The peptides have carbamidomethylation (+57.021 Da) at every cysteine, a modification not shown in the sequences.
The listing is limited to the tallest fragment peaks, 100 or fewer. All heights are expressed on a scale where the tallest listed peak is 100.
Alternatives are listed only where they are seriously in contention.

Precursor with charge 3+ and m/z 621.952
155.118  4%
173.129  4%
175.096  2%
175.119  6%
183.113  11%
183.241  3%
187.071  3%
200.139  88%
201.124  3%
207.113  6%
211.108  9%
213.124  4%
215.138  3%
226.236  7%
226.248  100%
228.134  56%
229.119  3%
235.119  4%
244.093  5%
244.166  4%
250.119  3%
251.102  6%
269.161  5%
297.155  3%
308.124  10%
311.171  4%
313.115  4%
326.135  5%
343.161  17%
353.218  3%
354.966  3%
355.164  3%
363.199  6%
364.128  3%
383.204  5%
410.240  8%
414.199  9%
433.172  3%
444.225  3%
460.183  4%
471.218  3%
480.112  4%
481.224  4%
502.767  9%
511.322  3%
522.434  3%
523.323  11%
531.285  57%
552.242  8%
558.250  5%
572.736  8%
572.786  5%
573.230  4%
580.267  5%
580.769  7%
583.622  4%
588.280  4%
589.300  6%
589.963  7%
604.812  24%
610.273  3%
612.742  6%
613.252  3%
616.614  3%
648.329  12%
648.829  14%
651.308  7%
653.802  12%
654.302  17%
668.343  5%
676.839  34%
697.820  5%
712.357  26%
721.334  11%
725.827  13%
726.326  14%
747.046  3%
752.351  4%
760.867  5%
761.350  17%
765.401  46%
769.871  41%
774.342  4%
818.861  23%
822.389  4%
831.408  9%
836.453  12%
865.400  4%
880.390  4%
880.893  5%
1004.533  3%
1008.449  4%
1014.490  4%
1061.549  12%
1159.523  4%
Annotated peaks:
175.119 y(1)
187.071 internal DA
200.139 a(2)
201.124 internal LD-28
211.108 b(2)-17
228.134 b(2)
229.119 internal LD
235.119 internal PH
244.093 internal DAG
326.135 b(3)-17
343.161 b(3)
363.199 y(3)
383.204 y(7)^2
414.199 b(4)
471.218 b(5)
502.767 y(10)-98^2
531.285 y(5)
558.250 b(6)
580.267 y(11)^2
580.769 y(11)^2+i
604.812 y(12)-98^2
648.329 y(13)-98^2
648.829 y(13)-98^2+i
653.802 y(12)^2
654.302 y(12)^2+i
668.343 y(6)
676.839 y(14)-98^2
712.357 y(15)-98^2
725.827 y(14)^2
726.326 y(14)^2+i
761.350 y(15)^2
765.401 y(7)
769.871 y(16)-98^2
818.861 y(16)^2
1004.533 y(10)-98
1061.549 y(11)-98
1159.523 y(11)
Plausible peptides:
1. NLDAGSFGGS[Phospho]LPHPASTR: 99%
Calculated monoisotopic mass: 1862.8312 Da; Matched intensity: 62%; Bond coverage: 11 of 17; Neutral mass: 1862.834 Da; Order not shown by the fragments: N1-L2, G8-L11, P14-A15, S16-T17

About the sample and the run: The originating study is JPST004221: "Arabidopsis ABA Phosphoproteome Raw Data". Sample species: Arabidopsis thaliana. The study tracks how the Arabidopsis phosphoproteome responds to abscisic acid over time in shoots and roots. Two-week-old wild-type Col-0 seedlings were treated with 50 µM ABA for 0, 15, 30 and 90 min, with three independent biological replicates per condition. Sample details: strain: Col-0; genotype: wild type; material: root; treatment: abscisic acid (ABA); dose: 50 µM; time: 0 min; extract: phosphopeptide enrichment (HAMMOC). The protein sample was treated with trypsin for digestion. The peptide ions were fragmented by HCD; the mass spectrometer was Q Exactive.